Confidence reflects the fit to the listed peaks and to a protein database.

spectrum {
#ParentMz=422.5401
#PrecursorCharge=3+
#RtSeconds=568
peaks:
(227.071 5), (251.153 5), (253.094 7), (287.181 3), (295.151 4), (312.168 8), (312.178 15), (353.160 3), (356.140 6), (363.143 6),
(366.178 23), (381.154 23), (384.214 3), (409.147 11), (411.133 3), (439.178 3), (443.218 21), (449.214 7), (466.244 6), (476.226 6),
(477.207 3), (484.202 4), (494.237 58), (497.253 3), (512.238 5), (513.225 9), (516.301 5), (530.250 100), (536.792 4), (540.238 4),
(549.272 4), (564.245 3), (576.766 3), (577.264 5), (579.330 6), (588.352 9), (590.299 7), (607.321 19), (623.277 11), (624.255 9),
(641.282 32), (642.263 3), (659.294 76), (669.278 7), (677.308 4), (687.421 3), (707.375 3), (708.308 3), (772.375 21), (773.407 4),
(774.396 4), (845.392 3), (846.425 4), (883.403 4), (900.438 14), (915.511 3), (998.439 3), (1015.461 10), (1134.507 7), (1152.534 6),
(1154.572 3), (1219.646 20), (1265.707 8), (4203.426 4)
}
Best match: LHDQLESMHR (0.99)
Formula: C52H84N18O17S
Mass error: +0.2 ppm
Intensity explained: 73%
Bond coverage: 8 of 9
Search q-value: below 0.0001
Order not fixed by the main ion series: H9-R10
Assigned peaks: 251.153 (b2); 253.094 (int. HD); 295.151 (y2-17); 312.178 (y2); 356.140 (int. SMH); 366.178 (b3); 381.154 (int. HDQ); 443.218 (y3); 466.244 (a4); 476.226 (b4-18); 477.207 (b4-17); 494.237 (b4); 512.238 (y4-18); 513.225 (y4-17); 530.250 (y4); 576.766 (y9^2+); 579.330 (a5); 590.299 (b5-17); 607.321 (b5); 641.282 (y5-18); 642.263 (y5-17); 659.294 (y5); 772.375 (y6); 883.403 (y7-17); 900.438 (y7); 998.439 (y8-17); 1015.461 (y8); 1134.507 (y9-18); 1152.534 (y9)

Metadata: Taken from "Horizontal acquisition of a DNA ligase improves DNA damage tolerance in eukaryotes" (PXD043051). The sample was taken from Adineta vaga. Recorded for this sample: material: whole animal soluble protein extract. Digestion was done with trypsin. Instrument: timsTOF Pro.